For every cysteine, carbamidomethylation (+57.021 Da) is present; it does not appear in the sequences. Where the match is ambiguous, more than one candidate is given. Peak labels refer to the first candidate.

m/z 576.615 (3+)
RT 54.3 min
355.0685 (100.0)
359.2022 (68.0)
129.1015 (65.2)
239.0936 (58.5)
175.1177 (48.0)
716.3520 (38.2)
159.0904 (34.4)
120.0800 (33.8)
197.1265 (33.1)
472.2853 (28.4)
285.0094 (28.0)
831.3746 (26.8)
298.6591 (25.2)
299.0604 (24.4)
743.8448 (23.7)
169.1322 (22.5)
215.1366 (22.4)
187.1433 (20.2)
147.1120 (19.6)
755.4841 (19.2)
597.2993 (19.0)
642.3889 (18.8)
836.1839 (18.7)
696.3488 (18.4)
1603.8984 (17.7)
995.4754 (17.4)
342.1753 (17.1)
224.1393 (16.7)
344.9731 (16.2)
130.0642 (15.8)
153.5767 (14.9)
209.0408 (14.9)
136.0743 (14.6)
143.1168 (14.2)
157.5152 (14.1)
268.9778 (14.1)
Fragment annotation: y1 +R 175.1177 | y3 +PS 359.2022 | y4 +I 472.2853 | y6 +DE 716.3520 | y7 +D 831.3746 | y12²⁺ 743.8448 | y3-NH3 342.1753 | b2-H2O 224.1393 | b5-NH3 597.2993 | b5-H2O²⁺ 298.6591 | immonium W 159.0904
Ranking:
* QLTRDPWDDEIPSR, highly likely
PTMs: none
Chemical formula: C74H114N22O26
Theoretical neutral mass: 1726.8275 Da
Intensity explained: 34%
Cleavages seen: 6 of 13
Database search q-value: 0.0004
From protein: Small ribosomal subunit protein bS1 (rpsA, A0A0K2G782)
Position in protein: 443-456
Species: Nitrospira moscoviensis
Observed mass: 1726.823 Da
Order taken from the database: Q1-L2, T3-W7, D9-E10, P12-S13

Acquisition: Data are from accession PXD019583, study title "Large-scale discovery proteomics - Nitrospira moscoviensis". Taxon: Nitrospira moscoviensis. Sample details: run type: fraction series; strain: M-1; genome: NZ_CP011801.1; material: cells; medium: NOB mineral salts medium with nitrite; setting: membrane bioreactor, steady state; extract: soluble protein fraction, high pH reversed-phase fractionated; fraction: high pH fraction 8. The protein sample was treated with trypsin for digestion. Measured on Q Exactive.